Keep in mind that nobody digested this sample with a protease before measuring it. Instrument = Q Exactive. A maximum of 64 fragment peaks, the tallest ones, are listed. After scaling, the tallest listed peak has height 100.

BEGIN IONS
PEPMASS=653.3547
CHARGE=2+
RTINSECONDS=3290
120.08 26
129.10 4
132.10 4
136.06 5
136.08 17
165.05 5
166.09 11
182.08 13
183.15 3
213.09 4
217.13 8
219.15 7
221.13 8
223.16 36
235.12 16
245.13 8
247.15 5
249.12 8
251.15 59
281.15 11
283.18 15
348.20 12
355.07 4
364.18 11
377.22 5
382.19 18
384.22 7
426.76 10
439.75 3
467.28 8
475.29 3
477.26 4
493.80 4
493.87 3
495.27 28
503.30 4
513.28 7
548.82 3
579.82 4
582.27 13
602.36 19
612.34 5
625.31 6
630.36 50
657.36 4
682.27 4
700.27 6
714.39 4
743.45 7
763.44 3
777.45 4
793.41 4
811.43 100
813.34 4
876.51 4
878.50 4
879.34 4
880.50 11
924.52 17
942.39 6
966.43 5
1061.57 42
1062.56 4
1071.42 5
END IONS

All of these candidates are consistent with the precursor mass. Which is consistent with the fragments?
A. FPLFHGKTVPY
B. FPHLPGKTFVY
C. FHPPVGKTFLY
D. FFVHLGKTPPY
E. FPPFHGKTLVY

B, FPHLPGKTFVY. b and y ion matches: 4 for A, 15 for B, 5 for C, 2 for D and 7 for E.

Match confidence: very strong
Labelled peaks: 811.43 (y7) | 251.15 (HL internal) | 630.36 (PGKTFV internal) | 1061.57 (y9) | 223.16 (HL-CO internal) | 495.27 (b4) | 382.19 (b3) | 924.52 (y8) | 136.08 (Y immonium) | 235.12 (PH internal) | 283.18 (PGK internal) | 182.08 (y1) | 348.20 (PHL internal) | 281.15 (y2) | 364.18 (b3-H2O) | 467.28 (a4) | 217.13 (a2) | 245.13 (b2) | 249.12 (TF internal) | 221.13 (TF-CO internal) | 219.15 (FV-CO internal) | 384.22 (PGKT internal) | 513.28 (b9^2) | 247.15 (FV internal) | 377.22 (KTF internal) | 714.39 (y6) | 477.26 (b4-H2O) | 777.45 (b7) | 657.36 (y5) | 579.82 (y10^2) | 793.41 (y7-H2O) | 878.50 (b8) | 439.75 (b8^2)